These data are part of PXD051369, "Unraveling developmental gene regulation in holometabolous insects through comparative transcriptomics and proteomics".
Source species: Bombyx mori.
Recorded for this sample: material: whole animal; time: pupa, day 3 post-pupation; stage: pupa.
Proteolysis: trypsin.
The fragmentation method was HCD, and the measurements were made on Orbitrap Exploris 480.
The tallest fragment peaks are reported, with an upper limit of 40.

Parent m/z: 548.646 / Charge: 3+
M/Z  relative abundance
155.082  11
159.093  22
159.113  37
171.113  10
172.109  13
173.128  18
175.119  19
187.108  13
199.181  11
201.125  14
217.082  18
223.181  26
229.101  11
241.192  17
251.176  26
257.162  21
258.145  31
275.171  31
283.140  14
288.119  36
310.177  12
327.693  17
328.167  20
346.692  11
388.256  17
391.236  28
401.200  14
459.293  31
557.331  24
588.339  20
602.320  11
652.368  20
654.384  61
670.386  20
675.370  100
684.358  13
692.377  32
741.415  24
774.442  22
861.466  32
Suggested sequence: (ac)-LLKGESLSVSEAIQK [probable]
Molecular formula: C72H126N18O25 | Monoisotopic mass: 1642.9142 Da | Intensity explained: 46% | Bond coverage: 8 of 14
Fragment matches: a2 at 241.192, b2-H2O at 251.176, y2-H2O at 257.162, y2-NH3 at 258.145, y2 at 275.171, internal SEA at 288.119, y3 at 388.256, y4 at 459.293, y5 at 588.339, b6-H2O at 652.368, b6 at 670.386, y6 at 675.370, y7 at 774.442, y8 at 861.466